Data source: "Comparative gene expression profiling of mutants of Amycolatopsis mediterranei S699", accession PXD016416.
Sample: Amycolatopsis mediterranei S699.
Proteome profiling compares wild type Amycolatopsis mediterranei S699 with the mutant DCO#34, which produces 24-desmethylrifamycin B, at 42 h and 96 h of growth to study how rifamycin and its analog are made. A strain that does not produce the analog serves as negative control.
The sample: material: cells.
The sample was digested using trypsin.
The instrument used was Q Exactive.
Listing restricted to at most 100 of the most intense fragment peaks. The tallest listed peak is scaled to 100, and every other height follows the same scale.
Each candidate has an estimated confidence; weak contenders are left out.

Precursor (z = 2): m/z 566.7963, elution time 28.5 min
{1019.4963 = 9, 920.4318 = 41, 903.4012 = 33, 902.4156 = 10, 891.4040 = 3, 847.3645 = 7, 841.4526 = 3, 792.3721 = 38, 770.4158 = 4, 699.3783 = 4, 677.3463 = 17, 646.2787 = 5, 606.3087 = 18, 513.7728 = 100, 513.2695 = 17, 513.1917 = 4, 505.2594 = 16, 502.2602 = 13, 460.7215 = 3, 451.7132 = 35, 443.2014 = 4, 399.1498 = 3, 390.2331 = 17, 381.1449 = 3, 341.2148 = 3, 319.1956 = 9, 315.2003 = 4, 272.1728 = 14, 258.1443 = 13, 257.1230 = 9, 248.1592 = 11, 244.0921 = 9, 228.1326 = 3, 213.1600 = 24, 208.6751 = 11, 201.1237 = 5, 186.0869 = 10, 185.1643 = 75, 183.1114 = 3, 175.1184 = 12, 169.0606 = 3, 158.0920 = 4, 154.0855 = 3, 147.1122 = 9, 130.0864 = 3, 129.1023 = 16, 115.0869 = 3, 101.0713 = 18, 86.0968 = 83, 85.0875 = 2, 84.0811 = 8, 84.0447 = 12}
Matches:
* IVQDATDAATK [secure, 99%]
Modifications: none | Chemical formula: C47H81N13O19 | Matched intensity: 66% | Backbone bonds with an ion: 10 of 10 | Source protein: GAF domain-containing serine/threonine phosphatase (RAM_30210, A0A9R0P1C2) | Protein's organism: Amycolatopsis mediterranei | Residues whose order the peaks leave open: none
Explained peaks:
84.0447 → Q-NH3 immonium
84.0811 → K-NH3 immonium
86.0968 → L/I immonium
101.0713 → Q immonium
129.1023 → y1-H2O
130.0864 → y1-NH3
147.1122 → y1
185.1643 → a2
213.1600 → b2
228.1326 → internal VQ
244.0921 → internal QD
248.1592 → y2
319.1956 → y3
341.2148 → b3
390.2331 → y4
451.7132 → y9-H2O²⁺
460.7215 → y9²⁺
505.2594 → y5
606.3087 → y6
677.3463 → y7
792.3721 → y8
902.4156 → y9-H2O
903.4012 → y9-NH3
920.4318 → y9
1019.4963 → y10